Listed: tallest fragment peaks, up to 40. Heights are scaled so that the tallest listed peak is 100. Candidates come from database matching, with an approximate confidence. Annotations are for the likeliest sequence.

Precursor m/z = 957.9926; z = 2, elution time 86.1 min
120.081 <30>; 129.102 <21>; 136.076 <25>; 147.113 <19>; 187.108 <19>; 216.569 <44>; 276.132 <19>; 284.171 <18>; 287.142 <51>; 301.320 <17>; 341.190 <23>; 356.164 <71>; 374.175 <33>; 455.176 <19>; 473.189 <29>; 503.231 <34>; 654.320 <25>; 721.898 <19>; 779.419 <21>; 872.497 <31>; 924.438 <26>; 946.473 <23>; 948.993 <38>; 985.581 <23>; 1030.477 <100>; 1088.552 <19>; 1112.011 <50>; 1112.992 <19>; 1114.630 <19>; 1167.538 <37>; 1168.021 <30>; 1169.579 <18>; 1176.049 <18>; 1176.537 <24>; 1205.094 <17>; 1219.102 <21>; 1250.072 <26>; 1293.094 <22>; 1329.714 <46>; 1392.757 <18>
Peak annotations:
| m/z | ion |
|---|---|
| 147.113 | y(1) |
| 872.497 | y(7) |
| 985.581 | y(8) |
| 1114.630 | y(9) |
| 1329.714 | y(11) |
| 721.898 | y(12) 2+ |
| 779.419 | y(13) 2+ |
| 473.189 | b(4) |
| 129.102 | y(1)-H2O |
| 455.176 | b(4)-H2O |
| 948.993 | precursor-H2O 2+ |
Proposed peptide: ELDDISQEIAQLQREK
Estimated confidence: probable, 90%
Modifications: none
Formula: C80H135N23O31
Calculated monoisotopic mass: 1913.9694 Da
Matched intensity: 24%
Backbone bonds with an ion: 7 of 15
Protein: Epidermal growth factor receptor substrate 15-like 1 (Eps15l1, Q60902)
Protein positions: 383-398
Precursor neutral mass: 1913.971 Da

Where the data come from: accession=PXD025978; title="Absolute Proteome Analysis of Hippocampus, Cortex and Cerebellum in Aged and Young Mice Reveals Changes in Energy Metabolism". Sampled organism(s): Mus musculus. Proteins were subjected to digestion with trypsin. These are HCD spectra acquired on Q Exactive HF.